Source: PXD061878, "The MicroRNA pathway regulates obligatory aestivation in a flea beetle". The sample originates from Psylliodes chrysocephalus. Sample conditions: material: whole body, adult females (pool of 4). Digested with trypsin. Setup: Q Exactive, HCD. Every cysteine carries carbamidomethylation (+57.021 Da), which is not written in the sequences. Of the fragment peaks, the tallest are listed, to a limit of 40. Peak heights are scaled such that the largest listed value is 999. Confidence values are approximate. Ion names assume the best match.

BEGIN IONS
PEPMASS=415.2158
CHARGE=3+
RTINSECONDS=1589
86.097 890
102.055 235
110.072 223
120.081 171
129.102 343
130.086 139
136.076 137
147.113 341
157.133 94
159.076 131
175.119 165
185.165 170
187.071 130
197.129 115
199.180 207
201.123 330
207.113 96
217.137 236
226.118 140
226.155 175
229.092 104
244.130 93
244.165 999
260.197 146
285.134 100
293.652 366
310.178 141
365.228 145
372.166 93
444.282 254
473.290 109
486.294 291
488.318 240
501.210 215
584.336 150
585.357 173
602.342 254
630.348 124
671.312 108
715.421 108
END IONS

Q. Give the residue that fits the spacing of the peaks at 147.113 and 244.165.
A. The gap amounts to 97.052; the matching residue is proline (P) at residue mass 97.053.

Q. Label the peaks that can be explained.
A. 147.113 (y1 +K) | 244.165 (y2 +P) | 444.282 (y4 +SL) | 630.348 (y6 +GE) | 372.166 (b3 +SFH) | 501.210 (b4 +E) | 671.312 (b6 +LG) | 129.102 (y1-H2O) | 130.086 (y1-NH3) | 226.155 (y2-H2O) | 207.113 (a2) | 159.076 (int(GE-CO)) | 187.071 (int(GE)) | 201.123 (int(SL)) | 285.134 (int(FH)) | 86.097 (immonium L/I) | 102.055 (immonium E) | 110.072 (immonium H) | 120.081 (immonium F)

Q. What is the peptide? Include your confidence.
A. SFHELGESLPK (firm)

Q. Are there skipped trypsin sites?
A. None were missed.

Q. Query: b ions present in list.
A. b3, b4 and b6.

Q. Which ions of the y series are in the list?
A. y1, y2, y4 and y6.